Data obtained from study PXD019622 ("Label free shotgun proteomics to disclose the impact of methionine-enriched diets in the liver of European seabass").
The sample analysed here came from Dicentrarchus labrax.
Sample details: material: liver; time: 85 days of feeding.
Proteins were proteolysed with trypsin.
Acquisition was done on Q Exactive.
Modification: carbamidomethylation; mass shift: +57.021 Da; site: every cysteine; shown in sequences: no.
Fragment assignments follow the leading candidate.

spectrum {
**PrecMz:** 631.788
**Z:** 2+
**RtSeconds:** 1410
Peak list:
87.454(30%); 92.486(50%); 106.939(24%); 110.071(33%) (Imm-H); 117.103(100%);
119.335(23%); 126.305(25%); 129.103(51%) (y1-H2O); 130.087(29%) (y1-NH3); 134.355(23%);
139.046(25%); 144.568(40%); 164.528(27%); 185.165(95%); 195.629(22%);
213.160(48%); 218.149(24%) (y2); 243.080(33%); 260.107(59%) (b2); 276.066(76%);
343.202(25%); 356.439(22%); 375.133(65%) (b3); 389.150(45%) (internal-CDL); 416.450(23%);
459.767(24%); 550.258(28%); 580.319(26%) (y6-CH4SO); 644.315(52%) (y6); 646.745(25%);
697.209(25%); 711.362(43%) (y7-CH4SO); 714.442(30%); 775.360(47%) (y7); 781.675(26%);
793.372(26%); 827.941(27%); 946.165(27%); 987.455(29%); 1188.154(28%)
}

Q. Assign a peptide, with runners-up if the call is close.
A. VCDLMAHM(+15.99)AAK
Conf.: fairly high, 90%
Close rivals: VCDLMAHMASK [very low, 5%]
More than one peptide fits the precursor and some of the fragments.

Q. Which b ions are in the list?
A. b2 and b3.

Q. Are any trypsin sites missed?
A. Zero.